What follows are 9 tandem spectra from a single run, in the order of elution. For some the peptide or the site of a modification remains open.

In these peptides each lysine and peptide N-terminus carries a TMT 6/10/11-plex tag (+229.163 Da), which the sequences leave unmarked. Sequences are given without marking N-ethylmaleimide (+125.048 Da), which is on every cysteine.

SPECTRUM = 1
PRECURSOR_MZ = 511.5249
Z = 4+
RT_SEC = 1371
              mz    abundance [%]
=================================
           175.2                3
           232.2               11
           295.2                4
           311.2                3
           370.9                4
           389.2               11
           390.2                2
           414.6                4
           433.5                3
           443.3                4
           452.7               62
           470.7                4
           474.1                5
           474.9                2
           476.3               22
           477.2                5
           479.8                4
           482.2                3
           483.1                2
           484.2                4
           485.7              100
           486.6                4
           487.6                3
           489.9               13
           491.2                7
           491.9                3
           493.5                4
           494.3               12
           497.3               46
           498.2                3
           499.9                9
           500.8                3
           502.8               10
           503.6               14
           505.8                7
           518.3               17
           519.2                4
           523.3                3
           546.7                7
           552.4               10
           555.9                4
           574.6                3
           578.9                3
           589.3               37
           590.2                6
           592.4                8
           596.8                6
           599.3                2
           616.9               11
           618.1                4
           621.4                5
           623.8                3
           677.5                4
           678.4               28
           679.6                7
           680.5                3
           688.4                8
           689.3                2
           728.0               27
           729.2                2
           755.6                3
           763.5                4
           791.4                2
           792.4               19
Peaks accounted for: nothing assigned
Top candidate: not identified
Measured neutral mass: 2042.070 Da

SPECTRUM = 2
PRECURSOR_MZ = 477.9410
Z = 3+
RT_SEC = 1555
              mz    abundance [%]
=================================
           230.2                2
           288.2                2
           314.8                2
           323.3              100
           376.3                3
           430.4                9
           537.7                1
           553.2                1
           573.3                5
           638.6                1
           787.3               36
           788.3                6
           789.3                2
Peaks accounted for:
376.3,y1
323.3,y3++
430.4,y5++
573.3,b2
787.3,b4
788.3,b4 M+1
Top candidate: CDVDIRK
Match probability: 75%
Close rivals: other [25%]
Measured neutral mass: 1430.801 Da

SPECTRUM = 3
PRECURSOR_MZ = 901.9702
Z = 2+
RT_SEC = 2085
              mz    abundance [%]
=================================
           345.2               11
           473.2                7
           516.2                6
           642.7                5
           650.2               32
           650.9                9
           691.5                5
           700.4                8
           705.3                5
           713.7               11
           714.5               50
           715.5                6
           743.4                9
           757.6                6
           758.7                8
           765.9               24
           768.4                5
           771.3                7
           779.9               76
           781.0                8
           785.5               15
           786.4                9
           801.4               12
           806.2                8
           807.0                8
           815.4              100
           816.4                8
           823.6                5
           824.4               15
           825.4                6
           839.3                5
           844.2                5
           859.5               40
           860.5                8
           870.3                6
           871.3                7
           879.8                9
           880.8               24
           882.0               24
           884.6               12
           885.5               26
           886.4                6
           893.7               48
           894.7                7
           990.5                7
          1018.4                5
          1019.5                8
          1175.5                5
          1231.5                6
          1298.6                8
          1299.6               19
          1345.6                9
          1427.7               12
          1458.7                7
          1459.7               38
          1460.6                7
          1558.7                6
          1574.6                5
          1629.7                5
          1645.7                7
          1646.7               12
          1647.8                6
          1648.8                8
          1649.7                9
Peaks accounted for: nothing assigned
Top candidate: no confident match
Measured neutral mass: 1801.926 Da

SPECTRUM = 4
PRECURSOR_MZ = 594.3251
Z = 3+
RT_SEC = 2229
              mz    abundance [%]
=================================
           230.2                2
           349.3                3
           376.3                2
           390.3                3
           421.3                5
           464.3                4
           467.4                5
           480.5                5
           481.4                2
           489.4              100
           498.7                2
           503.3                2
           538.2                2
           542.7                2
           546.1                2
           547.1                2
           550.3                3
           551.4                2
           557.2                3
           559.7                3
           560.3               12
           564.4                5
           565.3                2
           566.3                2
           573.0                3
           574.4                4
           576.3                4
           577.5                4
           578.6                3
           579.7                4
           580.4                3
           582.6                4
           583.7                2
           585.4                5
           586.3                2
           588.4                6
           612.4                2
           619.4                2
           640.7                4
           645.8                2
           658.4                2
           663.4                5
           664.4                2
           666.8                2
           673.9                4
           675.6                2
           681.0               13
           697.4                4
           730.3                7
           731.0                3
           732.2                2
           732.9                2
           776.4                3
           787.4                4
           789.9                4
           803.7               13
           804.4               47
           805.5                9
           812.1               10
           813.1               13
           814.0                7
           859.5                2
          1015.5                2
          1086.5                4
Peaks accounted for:
421.3,y3
550.3,y4
663.4,y5
489.4,y8++
732.9,y12++
464.3,b2
804.4,b5
681.0,b10++
803.7,b12++
574.4,b3-H2O
787.4,b5-NH3
564.4,a3
664.4,y5 M+1
805.5,b5 M+1
Top candidate: SFQPDTGRIEVFR
Match probability: 95%
Measured neutral mass: 1779.953 Da

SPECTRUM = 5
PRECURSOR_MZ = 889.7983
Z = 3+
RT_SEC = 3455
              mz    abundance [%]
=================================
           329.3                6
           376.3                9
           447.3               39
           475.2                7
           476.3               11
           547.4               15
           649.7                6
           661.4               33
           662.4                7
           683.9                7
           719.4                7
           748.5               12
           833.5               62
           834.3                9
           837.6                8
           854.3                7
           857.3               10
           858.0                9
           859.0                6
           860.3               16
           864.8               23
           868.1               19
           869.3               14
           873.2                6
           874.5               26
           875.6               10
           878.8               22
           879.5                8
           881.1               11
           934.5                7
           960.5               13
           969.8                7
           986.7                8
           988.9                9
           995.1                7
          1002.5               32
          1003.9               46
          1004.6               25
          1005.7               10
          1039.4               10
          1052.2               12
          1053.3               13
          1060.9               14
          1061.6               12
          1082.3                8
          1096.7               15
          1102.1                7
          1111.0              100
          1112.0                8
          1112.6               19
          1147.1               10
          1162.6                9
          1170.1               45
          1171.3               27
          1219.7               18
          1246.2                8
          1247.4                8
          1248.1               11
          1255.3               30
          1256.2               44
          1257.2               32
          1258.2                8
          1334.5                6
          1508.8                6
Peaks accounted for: nothing assigned
Top candidate: no confident match
Measured neutral mass: 2666.373 Da

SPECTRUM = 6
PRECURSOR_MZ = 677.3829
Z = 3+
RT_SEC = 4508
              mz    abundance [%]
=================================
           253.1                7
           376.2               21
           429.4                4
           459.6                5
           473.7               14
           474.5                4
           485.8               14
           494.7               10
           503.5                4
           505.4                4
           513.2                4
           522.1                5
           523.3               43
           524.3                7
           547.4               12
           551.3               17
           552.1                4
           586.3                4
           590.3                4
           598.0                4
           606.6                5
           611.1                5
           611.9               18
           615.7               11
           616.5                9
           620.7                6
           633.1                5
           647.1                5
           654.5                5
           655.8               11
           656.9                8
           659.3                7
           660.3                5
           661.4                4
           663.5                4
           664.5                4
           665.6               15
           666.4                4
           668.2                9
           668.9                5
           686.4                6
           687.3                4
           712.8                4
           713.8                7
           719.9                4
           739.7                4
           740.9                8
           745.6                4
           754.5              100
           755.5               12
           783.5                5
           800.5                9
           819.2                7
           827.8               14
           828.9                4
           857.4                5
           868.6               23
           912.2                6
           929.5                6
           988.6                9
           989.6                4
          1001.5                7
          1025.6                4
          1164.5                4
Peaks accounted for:
376.2,y1
523.3,y2
686.4,y3
800.5,y4
929.5,y5
586.3,b3
988.6,b7
494.7,b7++
551.3,b8++
615.7,b9++
754.5,b11++
485.8,b7-H2O++
827.8,b12++ or y12-H2O++
524.3,y2 M+1
989.6,b7 M+1
Top candidate: QVETSTILENYFK
Match probability: 98%
Measured neutral mass: 2029.127 Da

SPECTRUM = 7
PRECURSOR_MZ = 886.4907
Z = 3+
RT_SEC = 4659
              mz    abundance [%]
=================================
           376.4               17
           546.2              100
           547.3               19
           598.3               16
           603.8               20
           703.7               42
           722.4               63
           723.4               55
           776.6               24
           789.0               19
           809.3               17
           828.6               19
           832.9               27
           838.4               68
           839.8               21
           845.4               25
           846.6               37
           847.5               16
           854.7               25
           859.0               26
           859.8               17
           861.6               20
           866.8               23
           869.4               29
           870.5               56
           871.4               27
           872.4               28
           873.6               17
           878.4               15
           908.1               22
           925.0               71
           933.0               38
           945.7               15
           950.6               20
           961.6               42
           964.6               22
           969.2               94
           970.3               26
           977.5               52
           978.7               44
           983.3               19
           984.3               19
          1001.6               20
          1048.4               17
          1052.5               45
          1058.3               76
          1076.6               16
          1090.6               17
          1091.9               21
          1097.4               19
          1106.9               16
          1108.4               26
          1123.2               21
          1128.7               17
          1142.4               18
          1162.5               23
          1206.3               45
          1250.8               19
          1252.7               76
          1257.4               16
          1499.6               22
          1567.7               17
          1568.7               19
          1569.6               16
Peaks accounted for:
376.4,y1
977.5,y4
1090.6,y5
703.7,y8++
846.6,y11++
776.6,y16+++
722.4,b4
869.4,b5
1252.7,b9
1567.7,b12
1568.7,b12 M+1
Top candidate: TLYDFPGNDAEDLPFKK
Match probability: 85%
Close rivals: other [15%]
Measured neutral mass: 2656.450 Da

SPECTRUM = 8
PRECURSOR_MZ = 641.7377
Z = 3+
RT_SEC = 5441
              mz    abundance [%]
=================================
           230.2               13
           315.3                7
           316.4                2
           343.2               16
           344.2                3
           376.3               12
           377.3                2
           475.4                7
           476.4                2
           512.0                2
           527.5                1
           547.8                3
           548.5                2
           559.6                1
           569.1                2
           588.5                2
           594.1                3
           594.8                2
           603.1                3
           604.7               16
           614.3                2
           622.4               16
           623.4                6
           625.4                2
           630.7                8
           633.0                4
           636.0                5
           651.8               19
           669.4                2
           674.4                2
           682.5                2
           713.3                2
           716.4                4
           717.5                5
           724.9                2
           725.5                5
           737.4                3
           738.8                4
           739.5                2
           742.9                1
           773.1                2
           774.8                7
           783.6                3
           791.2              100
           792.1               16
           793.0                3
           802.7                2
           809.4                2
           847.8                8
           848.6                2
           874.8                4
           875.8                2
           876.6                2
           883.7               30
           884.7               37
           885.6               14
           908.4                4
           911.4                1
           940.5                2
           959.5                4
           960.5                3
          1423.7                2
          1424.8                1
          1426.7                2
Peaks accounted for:
376.3,y1
475.4,y2
622.4,y3
737.4,y4
547.8,y5++
604.7,y6++
791.2,y9++
343.2,b1
716.4,b4
594.1,b6++
651.8,b7++
724.9,b8++
315.3,a1
377.3,y1 M+1
476.4,y2 M+1
623.4,y3 M+1
Top candidate: LPFEIKDFVK
Match probability: 95%
Measured neutral mass: 1922.191 Da

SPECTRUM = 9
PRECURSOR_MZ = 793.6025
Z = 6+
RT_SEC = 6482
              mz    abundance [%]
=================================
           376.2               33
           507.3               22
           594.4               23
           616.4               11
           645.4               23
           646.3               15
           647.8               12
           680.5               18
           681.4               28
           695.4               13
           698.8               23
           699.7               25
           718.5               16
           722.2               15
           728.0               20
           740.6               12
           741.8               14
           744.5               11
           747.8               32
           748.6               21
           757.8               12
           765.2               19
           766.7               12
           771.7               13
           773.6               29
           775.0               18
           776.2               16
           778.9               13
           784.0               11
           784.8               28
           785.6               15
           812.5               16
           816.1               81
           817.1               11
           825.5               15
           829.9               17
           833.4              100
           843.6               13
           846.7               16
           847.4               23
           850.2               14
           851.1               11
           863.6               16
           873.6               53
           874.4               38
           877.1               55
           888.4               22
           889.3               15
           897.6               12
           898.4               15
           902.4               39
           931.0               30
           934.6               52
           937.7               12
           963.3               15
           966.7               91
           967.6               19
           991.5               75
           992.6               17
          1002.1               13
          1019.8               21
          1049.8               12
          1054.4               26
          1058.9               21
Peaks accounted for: nothing assigned
Top candidate: unassigned
Measured neutral mass: 4755.571 Da

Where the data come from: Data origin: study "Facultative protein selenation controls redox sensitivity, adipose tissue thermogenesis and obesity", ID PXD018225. Taxon: Mus musculus. Proteolysis was carried out with trypsin. MS instrument: LTQ Orbitrap Velos | fragmentation: CID. Low-resolution MS/MS; allow 0.5 m/z on fragment masses.